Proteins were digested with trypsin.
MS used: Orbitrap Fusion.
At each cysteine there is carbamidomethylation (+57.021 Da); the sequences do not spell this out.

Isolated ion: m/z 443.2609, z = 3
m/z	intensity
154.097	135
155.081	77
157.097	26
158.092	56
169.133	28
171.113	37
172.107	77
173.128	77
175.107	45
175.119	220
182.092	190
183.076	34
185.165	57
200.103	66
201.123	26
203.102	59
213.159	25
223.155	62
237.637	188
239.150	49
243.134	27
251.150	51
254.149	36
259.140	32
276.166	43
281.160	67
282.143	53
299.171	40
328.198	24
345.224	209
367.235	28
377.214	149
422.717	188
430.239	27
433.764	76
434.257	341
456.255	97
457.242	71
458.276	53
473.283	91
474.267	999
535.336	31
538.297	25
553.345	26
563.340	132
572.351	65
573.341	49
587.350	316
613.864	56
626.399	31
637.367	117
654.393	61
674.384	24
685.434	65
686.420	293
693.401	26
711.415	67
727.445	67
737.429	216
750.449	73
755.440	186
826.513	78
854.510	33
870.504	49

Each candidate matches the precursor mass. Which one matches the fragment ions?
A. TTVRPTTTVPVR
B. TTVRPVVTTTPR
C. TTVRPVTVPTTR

(C)

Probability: 0.99
Interpreted peaks:
y1-NH3	158.092
TV-CO internal	173.128
a2	175.107
y1	175.119
TV internal	201.123
b2	203.102
y4++	237.637
y2-NH3	259.140
y2	276.166
y3	377.214
y4-H2O	456.255
y4-NH3	457.242
b4	458.276
y4	474.267
b5-NH3	538.297
y10++	563.340
y11++	613.864
a6	626.399
b6-NH3	637.367
b6	654.393
y6	674.384
a7	727.445
b7-H2O	737.429
b7	755.440
a8	826.513
b8	854.510
y8	870.504